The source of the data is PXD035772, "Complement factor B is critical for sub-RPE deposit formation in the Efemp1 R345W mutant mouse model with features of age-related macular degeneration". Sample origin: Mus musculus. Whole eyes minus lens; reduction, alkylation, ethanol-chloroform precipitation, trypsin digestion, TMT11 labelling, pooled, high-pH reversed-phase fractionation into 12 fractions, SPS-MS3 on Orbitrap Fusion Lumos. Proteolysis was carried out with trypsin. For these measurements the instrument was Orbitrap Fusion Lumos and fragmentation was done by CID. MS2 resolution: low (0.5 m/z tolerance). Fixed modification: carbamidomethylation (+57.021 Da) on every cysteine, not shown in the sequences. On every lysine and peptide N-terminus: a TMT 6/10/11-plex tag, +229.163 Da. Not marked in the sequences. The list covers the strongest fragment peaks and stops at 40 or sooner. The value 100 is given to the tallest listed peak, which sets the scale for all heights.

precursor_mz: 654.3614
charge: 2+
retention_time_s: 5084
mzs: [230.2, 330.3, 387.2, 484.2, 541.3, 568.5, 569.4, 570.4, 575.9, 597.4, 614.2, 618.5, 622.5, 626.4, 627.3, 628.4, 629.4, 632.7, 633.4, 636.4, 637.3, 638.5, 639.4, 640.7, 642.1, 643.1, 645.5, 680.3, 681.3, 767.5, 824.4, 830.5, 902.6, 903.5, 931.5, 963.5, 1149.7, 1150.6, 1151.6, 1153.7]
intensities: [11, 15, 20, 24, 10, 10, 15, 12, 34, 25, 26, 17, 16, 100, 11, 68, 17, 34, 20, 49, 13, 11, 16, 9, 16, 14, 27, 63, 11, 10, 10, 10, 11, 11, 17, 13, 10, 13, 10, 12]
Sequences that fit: {"FTSDSPVVAR": "firm, 99%"}
Calculated mass: 1306.7084 Da
Backbone bonds with an ion: 5 of 9
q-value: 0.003
Organism: Mus musculus
Measured neutral mass: 1306.708 Da
Stretches of unproven order: S3-D4, P6-V7, V8-R10
Assigned peaks: 541.3: y5+ | 628.4: y6+ | 830.5: y8+ | 931.5: y9+ | 680.3: b4+ | 767.5: b5+ | 963.5: b7+ | 645.5: p-H2O++ | 629.4: y6+ iso1 | 681.3: b4+ iso1